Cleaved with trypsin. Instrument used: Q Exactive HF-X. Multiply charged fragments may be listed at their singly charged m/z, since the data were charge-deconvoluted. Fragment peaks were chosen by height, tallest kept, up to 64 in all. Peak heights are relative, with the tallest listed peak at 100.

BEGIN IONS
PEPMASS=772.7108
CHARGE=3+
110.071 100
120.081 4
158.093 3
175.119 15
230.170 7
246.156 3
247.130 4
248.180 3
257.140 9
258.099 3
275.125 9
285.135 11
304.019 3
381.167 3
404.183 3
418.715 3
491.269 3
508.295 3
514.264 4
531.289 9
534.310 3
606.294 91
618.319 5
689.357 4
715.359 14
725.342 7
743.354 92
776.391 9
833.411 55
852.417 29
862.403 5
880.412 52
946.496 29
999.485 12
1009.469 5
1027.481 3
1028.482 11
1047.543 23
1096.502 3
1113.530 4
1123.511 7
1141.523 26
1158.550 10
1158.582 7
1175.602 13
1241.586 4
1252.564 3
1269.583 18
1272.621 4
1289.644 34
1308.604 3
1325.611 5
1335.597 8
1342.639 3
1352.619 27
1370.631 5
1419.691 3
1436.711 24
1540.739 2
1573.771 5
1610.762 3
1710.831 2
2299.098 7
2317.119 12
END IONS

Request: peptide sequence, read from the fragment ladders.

The precursor at m/z 772.7108 with charge 3+ has a neutral mass of 2315.111 Da.

The y ladder begins at 19.018 (water plus a proton) and is read from the C-terminus:
y1 175.119: +156.101 = R
y2 246.156: +71.037 = A
y? 531.289: +285.133 = possibly E + R, or V + W
y? 618.319: +87.030 = S
y? 689.357: +71.038 = A
y? 776.391: +87.034 = S
y? 833.411: +57.020 = G
y? 946.496: +113.085 = L/I
y? 1047.543: +101.047 = T
y? 1175.602: +128.059 = Q
y? 1289.644: +114.042 = N
y? 1436.711: +147.067 = F
y? 1573.771: +137.060 = H
y? 1710.831: +137.060 = H
What is left from the last y ion to MH+: 605.29 = a gap (residues unknown)

We read the b series from the N-terminus, starting from a proton (1.007):
b? 491.269: +490.262 = possibly F + N, after taking off the terminal +229.16
b? 606.294: +115.025 = D
b? 743.354: +137.060 = H
b? 880.412: +137.058 = H
b? 1027.481: +147.069 = F
b? 1141.523: +114.042 = N
b? 1269.583: +128.060 = Q
b? 1370.631: +101.048 = T
b? 1540.739: +170.108 = possibly A + V, or G + L/I

Result: (490.262 Da)DHHFNQTLGSAS(285.133 Da)AR, incomplete where a mass is shown. L stands for leucine or isoleucine, which have the same mass.

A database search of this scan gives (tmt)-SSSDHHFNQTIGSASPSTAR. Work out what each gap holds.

490.262: (tmt)-SSS, 490.259 by calculation
285.133: PST, 285.132 by calculation
Calculated mass 2315.109 Da; observed 2315.111 Da.

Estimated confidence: high, 99%
Marked peaks: imm(H) = 110.07, imm(F) = 120.08, y1-NH3 = 158.09, y1 = 175.12, cleaved tag = 230.17, y2 = 246.16, int HH-CO = 247.13, y5-H2O^2 = 257.14, int HH = 275.13, int HF = 285.14, b3 = 491.27, y5-NH3 = 514.26, y5 = 531.29, b4 = 606.29, y6 = 618.32, y7 = 689.36, a5 = 715.36, b5-H2O = 725.34, b5 = 743.35, y8 = 776.39, y9 = 833.41, a6 = 852.42, b6-H2O = 862.40, b6 = 880.41, y10 = 946.50, a7 = 999.49, b7-H2O = 1009.47, b7 = 1027.48, y11 = 1047.54, a8 = 1113.53, b8-H2O = 1123.51, b8 = 1141.52, y12-NH3 = 1158.58, y12 = 1175.60, a9 = 1241.59, b9-NH3 = 1252.56, b9 = 1269.58, y13-NH3 = 1272.62, y13 = 1289.64, a10 = 1342.64, b10-H2O = 1352.62, b10 = 1370.63, y14-NH3 = 1419.69, y14 = 1436.71, b12 = 1540.74, y15 = 1573.77, y16 = 1710.83